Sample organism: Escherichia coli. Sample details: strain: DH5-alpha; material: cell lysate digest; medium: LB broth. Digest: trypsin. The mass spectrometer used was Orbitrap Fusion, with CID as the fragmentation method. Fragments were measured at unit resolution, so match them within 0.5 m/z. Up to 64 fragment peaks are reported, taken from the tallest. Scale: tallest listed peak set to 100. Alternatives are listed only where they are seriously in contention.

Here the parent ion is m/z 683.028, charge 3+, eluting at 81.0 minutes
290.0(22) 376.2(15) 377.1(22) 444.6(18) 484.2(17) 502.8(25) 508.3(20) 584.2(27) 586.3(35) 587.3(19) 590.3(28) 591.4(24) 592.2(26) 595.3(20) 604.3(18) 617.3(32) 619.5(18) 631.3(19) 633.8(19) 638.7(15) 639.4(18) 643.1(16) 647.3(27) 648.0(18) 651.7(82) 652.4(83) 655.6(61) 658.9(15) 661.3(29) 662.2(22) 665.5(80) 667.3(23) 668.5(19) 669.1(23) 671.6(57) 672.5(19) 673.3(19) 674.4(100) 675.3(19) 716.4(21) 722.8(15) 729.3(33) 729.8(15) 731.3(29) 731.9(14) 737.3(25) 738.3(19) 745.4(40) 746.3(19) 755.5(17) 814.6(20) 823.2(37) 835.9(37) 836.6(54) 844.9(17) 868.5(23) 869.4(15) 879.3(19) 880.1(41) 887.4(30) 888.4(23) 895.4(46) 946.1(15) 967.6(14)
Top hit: [+229.1629]-DELPALVQSQFNVSDR
Reliability: 90%
Mods: a TMT 6/10/11-plex tag on the N-terminus | Calculated mass: 2046.0585 Da | Explained intensity: 18% | Cleavages seen: 8 of 15 | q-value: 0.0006 | Source protein: S-formylglutathione hydrolase YeiG (yeiG, Q8X635) | Protein positions: 123-138 | Taxon: Escherichia coli | Observed mass: 2046.062 Da | Residues the ladder does not order: D1-A5, Q8-S9, N12-V13, D15-R16
Interpreted peaks:
290.0 → y2
377.1 → y3
590.3 → y5 or y10^2
592.2 → b9^2
655.6 → b10^2
729.3 → b11^2
737.3 → y6
755.5 → b5
835.9 → b13^2
868.5 → b6
869.4 → b6 iso1
967.6 → b7